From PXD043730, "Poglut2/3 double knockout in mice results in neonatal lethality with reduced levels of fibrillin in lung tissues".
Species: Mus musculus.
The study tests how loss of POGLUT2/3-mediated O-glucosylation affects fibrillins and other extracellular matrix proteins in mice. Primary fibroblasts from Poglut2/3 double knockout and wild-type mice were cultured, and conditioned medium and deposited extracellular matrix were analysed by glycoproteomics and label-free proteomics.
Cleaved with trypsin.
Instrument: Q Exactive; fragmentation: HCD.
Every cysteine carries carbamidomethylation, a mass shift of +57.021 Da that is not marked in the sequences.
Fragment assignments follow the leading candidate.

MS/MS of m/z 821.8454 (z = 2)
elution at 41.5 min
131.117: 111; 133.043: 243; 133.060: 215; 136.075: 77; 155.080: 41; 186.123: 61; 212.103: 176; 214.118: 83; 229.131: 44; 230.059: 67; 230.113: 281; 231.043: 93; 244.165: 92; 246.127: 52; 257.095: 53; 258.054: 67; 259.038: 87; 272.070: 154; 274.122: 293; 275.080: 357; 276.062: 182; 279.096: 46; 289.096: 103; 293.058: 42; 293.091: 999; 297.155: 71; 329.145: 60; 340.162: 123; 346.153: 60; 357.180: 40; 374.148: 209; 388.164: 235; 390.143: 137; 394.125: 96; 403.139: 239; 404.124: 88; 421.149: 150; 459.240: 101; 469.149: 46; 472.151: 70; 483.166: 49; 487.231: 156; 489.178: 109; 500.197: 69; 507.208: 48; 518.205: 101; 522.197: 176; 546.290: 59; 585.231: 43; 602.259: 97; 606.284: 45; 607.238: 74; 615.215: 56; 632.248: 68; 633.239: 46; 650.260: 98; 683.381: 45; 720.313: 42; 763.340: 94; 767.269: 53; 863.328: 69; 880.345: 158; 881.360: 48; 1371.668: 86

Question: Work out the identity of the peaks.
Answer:
y1+ +N: 133.060
y2+ +C: 293.091
y3+ +Q: 421.149
y4+ +T: 522.197
y6+ +GA: 650.260
y7+ +I: 763.340
b2+ +IC: 274.122
b3+ +N: 388.164
b4+ +V: 487.231
b5+ +D: 602.259
b7+ +YD: 880.345
y2-H2O+: 275.080
y2-NH3+: 276.062
y3-H2O+: 403.139
y3-NH3+: 404.124
y6-H2O+: 632.248
b5-NH3+: 585.231
b7-NH3+: 863.328
a2+: 246.127
a4+: 459.240
internal NV-CO: 186.123
internal TQ-H2O: 212.103
internal NV: 214.118
internal TQ: 230.113
internal DY: 279.096
internal QC: 289.096
internal NVD: 329.145
internal CNV: 374.148
internal TQC: 390.143
internal DYD: 394.125
internal CNVD: 489.178
internal DYDI: 507.208
Imm-C(cam): 133.043
Imm-Y: 136.075

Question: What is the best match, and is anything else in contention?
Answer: ICNVDYDIGATQCN
How sure: very strong, 99%

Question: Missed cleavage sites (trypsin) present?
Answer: None present.